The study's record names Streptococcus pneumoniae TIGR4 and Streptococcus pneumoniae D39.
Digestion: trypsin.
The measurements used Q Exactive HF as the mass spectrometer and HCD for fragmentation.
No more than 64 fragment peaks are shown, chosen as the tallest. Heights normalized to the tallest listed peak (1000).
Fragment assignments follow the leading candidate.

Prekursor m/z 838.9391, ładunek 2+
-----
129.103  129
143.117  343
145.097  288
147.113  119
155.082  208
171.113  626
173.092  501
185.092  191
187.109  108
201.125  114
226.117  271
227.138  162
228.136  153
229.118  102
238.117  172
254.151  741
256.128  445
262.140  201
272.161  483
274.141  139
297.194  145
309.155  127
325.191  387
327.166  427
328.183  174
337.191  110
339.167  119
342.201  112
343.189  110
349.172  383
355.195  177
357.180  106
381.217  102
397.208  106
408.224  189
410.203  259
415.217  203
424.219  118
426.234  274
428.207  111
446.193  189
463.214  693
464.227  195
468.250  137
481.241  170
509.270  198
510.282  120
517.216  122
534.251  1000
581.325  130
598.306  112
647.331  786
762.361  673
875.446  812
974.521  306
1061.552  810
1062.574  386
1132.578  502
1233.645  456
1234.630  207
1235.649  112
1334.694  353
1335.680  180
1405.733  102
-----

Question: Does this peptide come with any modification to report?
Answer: Negative.

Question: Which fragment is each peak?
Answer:
ion	m/z
y1	147.11
y2	262.14
y3	349.17
y4	463.21
y5	534.25
y6	647.33
y7	762.36
y8	875.45
y9	974.52
y10	1061.55
y11	1132.58
y12	1233.65
y13	1334.69
y14	1405.73
b2	171.11
b3	272.16
y1-H2O	129.10
y4-NH3	446.19
y5-NH3	517.22
b3-H2O	254.15
b4-H2O	325.19
b5-H2O	426.23
a2	143.12
internal AT-CO	145.10
internal AT-H2O	155.08
internal AT	173.09
internal SV	187.11
internal LD-CO	201.13
internal LD	229.12
internal TAT-H2O	256.13
internal TAT	274.14
internal LDI	342.20
internal SVLD	415.22

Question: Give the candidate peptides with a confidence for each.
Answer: VATATTASVLDIANSDK
Certainty: 0.99
Competing matches: none